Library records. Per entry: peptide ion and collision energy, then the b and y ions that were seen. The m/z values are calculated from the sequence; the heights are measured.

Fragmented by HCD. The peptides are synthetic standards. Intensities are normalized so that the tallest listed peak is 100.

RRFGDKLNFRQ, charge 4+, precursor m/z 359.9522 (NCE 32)
147.076 5 y1
157.108 4 b2++
259.153 3 b4++
291.840 5 b7+++
303.178 14 y2
316.667 100 b5++
326.510 9 y8+++
329.854 1 b8+++
380.714 48 b6++
430.911 2 b10+++
437.256 18 b7++
450.246 39 y3
489.262 22 y8++
494.278 5 b8++
564.289 39 y4
567.812 3 b9++
632.326 4 b5
677.373 5 y5
760.421 1 b6

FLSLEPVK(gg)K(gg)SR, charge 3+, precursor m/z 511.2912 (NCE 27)
175.119 2 y1
261.160 23 b2
262.151 7 y2
348.192 4 b3
373.717 6 y4++
423.251 1 y5++
471.778 100 y6++
504.289 13 y3
536.299 16 y7++
590.318 3 b5
592.841 6 y8++
636.357 84 y9++
692.899 15 y10++
746.427 13 y4
845.495 3 y5
942.548 36 y6
1071.591 6 y7

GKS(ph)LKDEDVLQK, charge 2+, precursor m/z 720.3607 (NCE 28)
147.113 58 y1
186.124 100 b2
275.171 62 y2
388.255 41 y3
487.324 74 y4
526.737 16 b9++
544.303 11 y9++
594.301 19 b5
602.351 13 y5
627.802 40 y10++
647.308 10 b11++
731.393 27 y6
846.420 77 y7
953.398 26 b8
974.515 54 y8
1052.466 17 b9
1087.599 87 y9
1165.550 36 b10
1293.609 12 b11

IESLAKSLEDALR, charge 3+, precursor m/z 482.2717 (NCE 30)
175.119 5 y1
243.134 25 b2
288.203 1 y2
330.166 4 b3
359.240 13 y3
466.264 18 y8++
474.267 10 y4
501.783 21 y9++
558.325 10 y10++
601.841 100 y11++
603.310 13 y5
666.362 52 y12++
716.394 13 y6
729.414 3 b7
803.426 51 y7
931.521 15 y8
1002.558 12 y9

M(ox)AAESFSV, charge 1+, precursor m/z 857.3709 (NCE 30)
205.118 9 y2
219.080 100 b2
290.117 73 b3
352.187 7 y3
419.159 46 b4
506.192 29 b5
568.261 5 y5
653.260 6 b6

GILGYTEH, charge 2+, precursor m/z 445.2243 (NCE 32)
156.077 100 y1
171.113 44 b2
284.197 4 b3
285.119 27 y2
341.218 1 b4
386.167 34 y3
549.230 23 y4
606.252 87 y5
719.336 49 y6

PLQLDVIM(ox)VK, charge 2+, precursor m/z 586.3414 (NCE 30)
147.113 62 y1
211.144 98 b2
339.203 82 b3
393.217 26 y3
506.301 27 y4
567.314 13 b5
605.369 36 y5
720.396 63 y6
833.480 91 y7
961.539 100 y8
1074.623 27 y9

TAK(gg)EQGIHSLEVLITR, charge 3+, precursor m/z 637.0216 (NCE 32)
173.092 36 b2
175.119 31 y1
276.167 9 y2
389.251 22 y3
415.230 31 b3
490.251 7 b8++
502.335 27 y4
534.314 44 y9++
601.403 34 y5
619.367 20 y11++
654.831 6 b11++
683.396 20 y12++
730.446 49 y6
747.917 73 y13++
843.530 36 y7
868.986 100 y14++
904.505 18 y15++
930.562 91 y8
1067.621 40 y9
1237.726 7 y11

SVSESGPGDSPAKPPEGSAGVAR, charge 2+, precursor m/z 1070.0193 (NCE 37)
175.119 6 y1
187.108 5 b2
246.156 2 y2
274.140 2 b3
402.246 3 y4
473.283 2 y5
534.793 2 y11++
560.315 2 y6
617.337 13 y7
618.838 1 y13++
746.379 3 y8
796.905 3 y17++
816.337 2 b9
825.416 3 y18++
843.432 10 y9
868.932 2 y19++
940.485 100 y10
1068.580 6 y11
1139.617 3 y12
1236.670 16 y13
1323.702 9 y14
1438.729 1 y15
1495.750 1 y16
1592.803 1 y17
1649.824 2 y18

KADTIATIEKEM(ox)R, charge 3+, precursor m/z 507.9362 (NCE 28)
200.139 7 b2
290.150 13 y4++
315.166 7 b3
322.154 20 y2
354.671 13 y5++
411.213 13 y6++
451.197 20 y3
461.737 13 y7++
497.255 20 y8++
529.298 13 b5
553.797 7 y9++
579.292 33 y4
600.335 20 b6
600.827 7 b11++
604.321 20 y10++
661.835 53 y11++
697.353 100 y12++
701.383 27 b7
708.334 40 y5
814.467 13 b8
821.419 13 y6
922.466 13 y7
993.503 7 y8

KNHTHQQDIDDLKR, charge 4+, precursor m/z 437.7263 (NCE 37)
152.111 1 y2++
175.119 69 y1
208.653 70 y3++
243.145 5 b2
249.461 1 b6+++
266.166 12 y4++
303.214 100 y2
309.659 7 b5++
323.680 7 y5++
330.490 2 b8+++
373.688 9 b6++
380.204 7 b3
416.298 48 y3
437.718 6 b7++
481.252 3 b4
495.231 26 b8++
502.587 1 y12+++
531.325 42 y4
551.773 1 b9++
609.286 2 b10++
618.311 7 b5
634.323 2 y10++
646.352 61 y5
759.436 13 y6
874.463 15 y7
989.455 1 b8
1002.521 3 y8
1130.580 1 y9

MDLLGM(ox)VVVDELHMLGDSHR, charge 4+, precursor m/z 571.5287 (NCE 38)
175.119 61 y1
247.075 58 b2
312.178 12 y2
318.152 8 y8+++
360.159 36 b3
399.210 100 y3
473.243 5 b4
476.725 26 y8++
514.237 14 y4
530.264 33 b5
533.267 8 y9++
571.258 80 y5
597.788 10 y10++
655.301 17 y11++
677.300 16 b6
684.342 90 y6
704.836 27 y12++
754.370 11 y13++
776.368 7 b7
803.904 3 y14++
815.383 54 y7
905.932 2 y16++
952.442 30 y8
962.474 2 y17++
1065.526 5 y9
1309.595 5 y11

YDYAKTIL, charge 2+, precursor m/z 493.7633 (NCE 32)
132.102 62 y1
245.186 6 y2
279.098 100 b2
346.234 5 y3
354.718 2 y6++
442.161 18 b3
474.329 45 y4
513.198 10 b4
545.366 36 y5
641.293 6 b5
708.429 36 y6
742.341 35 b6
823.456 25 y7
855.425 6 b7